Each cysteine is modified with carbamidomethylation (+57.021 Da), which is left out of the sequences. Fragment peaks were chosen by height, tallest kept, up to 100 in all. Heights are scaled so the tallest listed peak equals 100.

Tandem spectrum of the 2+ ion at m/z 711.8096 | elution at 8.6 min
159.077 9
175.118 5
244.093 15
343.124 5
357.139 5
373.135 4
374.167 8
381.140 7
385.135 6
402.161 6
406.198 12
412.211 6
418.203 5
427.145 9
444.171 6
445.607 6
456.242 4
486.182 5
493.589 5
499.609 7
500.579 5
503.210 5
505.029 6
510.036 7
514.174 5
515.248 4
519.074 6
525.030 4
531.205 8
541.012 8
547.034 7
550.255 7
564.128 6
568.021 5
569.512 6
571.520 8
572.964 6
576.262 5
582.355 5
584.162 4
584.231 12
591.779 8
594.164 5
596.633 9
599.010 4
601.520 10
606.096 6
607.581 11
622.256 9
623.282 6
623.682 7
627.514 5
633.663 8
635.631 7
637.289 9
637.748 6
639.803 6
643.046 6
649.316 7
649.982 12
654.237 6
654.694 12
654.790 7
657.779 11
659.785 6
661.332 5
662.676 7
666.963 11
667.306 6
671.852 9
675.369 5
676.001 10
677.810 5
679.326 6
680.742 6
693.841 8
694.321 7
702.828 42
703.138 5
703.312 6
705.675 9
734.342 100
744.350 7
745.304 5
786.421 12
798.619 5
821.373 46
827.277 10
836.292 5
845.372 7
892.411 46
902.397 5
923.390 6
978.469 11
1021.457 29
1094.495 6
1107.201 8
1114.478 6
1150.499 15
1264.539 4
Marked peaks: y8 (734.342), y10 (892.411), y9 (821.373), y11 (1021.457), y12 (1150.499), b6-H2O (584.231), y4 (406.198), b2 (159.077), y7 (637.289), b5 (531.205), a4 (374.167), y6 (550.255), y14-NH3(2+) (659.785), b4 (402.161), b4-NH3 (385.135), internal ANEE (444.171), a5 (503.210), b5-NH3 (514.174), y1 (175.118), internal NEE (373.135), y13 (1264.539)
ID: SANEEASPSGSSSGR, 0.99
PTMs: none
Molecular formula: C53H87N19O27
Precursor error: +1.9 ppm
Intensity explained: 38%
Bond coverage: 10 of 14
Protein: Glucose-6-phosphate 1-dehydrogenase (TGME49_278830, A0A125YW58)
Residues whose order the peaks leave open: S1-A2, G10-S11, S12-G14

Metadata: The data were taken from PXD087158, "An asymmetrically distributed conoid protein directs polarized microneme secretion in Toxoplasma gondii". The sample was sourced from Toxoplasma gondii ME49. Proximity-labelling proteomics in Toxoplasma gondii to map protein neighbourhoods of the inner conoid. CF5-TurboID samples were compared with cytosolic TurboID controls, and N- and C-terminal ICAT TurboID fusions were compared with matching controls, with two to three biological replicates each. The sample: extract: streptavidin enrichment of biotinylated proteins, in-gel tryptic digest. Proteins were digested with trypsin.